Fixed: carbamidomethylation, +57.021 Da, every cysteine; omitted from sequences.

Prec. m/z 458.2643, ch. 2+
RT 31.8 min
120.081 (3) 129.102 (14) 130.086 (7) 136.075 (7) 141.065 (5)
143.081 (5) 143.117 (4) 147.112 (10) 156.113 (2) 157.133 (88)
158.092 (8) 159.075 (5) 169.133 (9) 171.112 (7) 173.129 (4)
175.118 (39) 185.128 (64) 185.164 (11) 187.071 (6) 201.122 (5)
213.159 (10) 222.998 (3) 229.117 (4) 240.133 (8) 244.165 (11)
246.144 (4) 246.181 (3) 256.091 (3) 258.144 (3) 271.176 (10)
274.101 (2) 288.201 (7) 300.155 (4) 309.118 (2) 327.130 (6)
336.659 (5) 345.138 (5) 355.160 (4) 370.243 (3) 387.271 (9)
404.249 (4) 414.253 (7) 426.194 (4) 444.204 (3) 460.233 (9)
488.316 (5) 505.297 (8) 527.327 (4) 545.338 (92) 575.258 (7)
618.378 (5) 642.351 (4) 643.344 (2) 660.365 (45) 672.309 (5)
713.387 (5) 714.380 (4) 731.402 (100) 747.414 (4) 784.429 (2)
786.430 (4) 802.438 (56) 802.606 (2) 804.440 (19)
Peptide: LAADGTVLR
Match confidence: almost certain, 99%
Next best: none
Modified residues: none; Calculated mass: 914.5185 Da; Explained intensity: 77%; Bond coverage: 8 of 8; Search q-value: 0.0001; Taxon: Mus musculus
Ions assigned:
175.118  y1
288.201  y2
387.271  y3
488.316  y4
545.338  y5
660.365  y6
731.402  y7
802.438  y8
185.128  b2
158.092  y1-17
271.176  y2-17
370.243  y3-17
527.327  y5-18
642.351  y6-18
643.344  y6-17
713.387  y7-18
714.380  y7-17
784.429  y8-18
157.133  a2
141.065  int. GT-18
143.081  int. AA
159.075  int. GT
173.129  int. TV-28
185.164  int. VL-28
187.071  int. AD
201.122  int. TV
213.159  int. VL
240.133  int. GTV-18
256.091  int. DGT-18
258.144  int. GTV
274.101  int. DGT
345.138  int. ADGT

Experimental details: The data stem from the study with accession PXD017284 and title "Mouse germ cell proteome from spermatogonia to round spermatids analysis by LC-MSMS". The sample originates from Mus musculus. The sample: material: male germ cells; fraction: fraction 2. Proteins were proteolysed with trypsin. Peptides were fragmented with HCD and the spectra were recorded on Q Exactive HF.